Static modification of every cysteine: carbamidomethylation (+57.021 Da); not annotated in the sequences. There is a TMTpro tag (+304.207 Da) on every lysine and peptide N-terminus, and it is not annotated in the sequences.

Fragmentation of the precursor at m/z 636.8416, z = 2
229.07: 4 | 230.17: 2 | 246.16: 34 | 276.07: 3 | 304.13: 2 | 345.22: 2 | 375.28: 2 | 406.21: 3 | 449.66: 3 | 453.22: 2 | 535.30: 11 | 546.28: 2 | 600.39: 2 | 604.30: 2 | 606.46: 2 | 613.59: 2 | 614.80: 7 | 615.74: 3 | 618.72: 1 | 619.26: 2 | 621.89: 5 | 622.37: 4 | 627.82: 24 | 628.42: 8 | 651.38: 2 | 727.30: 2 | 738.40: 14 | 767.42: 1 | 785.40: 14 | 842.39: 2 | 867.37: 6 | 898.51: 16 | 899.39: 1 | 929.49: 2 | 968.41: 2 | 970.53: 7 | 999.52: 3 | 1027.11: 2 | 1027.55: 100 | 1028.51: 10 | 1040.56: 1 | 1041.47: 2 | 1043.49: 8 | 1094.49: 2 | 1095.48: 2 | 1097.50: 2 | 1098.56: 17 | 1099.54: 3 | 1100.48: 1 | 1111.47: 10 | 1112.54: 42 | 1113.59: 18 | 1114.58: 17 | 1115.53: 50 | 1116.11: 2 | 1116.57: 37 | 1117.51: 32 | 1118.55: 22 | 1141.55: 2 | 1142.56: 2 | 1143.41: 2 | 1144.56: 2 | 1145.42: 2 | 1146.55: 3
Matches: {"TESYLEAR": "99%"}
Mods: only the fixed ones
Chemical formula: C49[13C]7H90N12[15N]2O19
Monoisotopic mass: 1271.6682 Da
Precursor error: +0.3 ppm
Share of listed intensity explained: 45%
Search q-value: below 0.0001
From protein: Malate synthase (KY5_6603c, A0A291QIT9)
Position in protein: 219-226
Organism: Streptomyces formicae
Measured neutral mass: 1271.669 Da
Peaks accounted for:
229.07: 4 "y2-NH3" | 230.17: 2 "?" | 246.16: 34 "y2" | 276.07: 3 "?" | 304.13: 2 "?" | 345.22: 2 "?" | 375.28: 2 "?" | 406.21: 3 "b1" | 449.66: 3 "?" | 453.22: 2 "?" | 535.30: 11 "b2" | 546.28: 2 "?" | 600.39: 2 "?" | 604.30: 2 "?" | 606.46: 2 "?" | 613.59: 2 "?" | 614.80: 7 "?" | 615.74: 3 "?" | 618.72: 1 "?" | 619.26: 2 "?" | 621.89: 5 "?" | 622.37: 4 "b3" | 627.82: 24 "p-H2O++" | 628.42: 8 "?" | 651.38: 2 "?" | 727.30: 2 "?" | 738.40: 14 "y6" | 767.42: 1 "?" | 785.40: 14 "b4" | 842.39: 2 "?" | 867.37: 6 "y7" | 898.51: 16 "b5" | 899.39: 1 "b5 iso1" | 929.49: 2 "?" | 968.41: 2 "?" | 970.53: 7 "?" | 999.52: 3 "a6" | 1027.11: 2 "?" | 1027.55: 100 "b6" | 1028.51: 10 "b6 iso1" | 1040.56: 1 "?" | 1041.47: 2 "?" | 1043.49: 8 "?" | 1094.49: 2 "?" | 1095.48: 2 "?" | 1097.50: 2 "?" | 1098.56: 17 "b7" | 1099.54: 3 "b7 iso1" | 1100.48: 1 "?" | 1111.47: 10 "?" | 1112.54: 42 "?" | 1113.59: 18 "?" | 1114.58: 17 "?" | 1115.53: 50 "?" | 1116.11: 2 "?" | 1116.57: 37 "?" | 1117.51: 32 "?" | 1118.55: 22 "?" | 1141.55: 2 "?" | 1142.56: 2 "?" | 1143.41: 2 "?" | 1144.56: 2 "?" | 1145.42: 2 "?" | 1146.55: 3 "?"

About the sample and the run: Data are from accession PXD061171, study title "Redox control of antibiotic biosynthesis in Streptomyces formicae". Biological source: Streptomyces formicae. Sample conditions: material: whole-cell biomass; medium: SFM agar; time: 5 days growth. The proteins underwent trypsin digestion. Instrument = Orbitrap Eclipse; fragmentation = CID. Expect fragment mass errors of up to 0.5 m/z.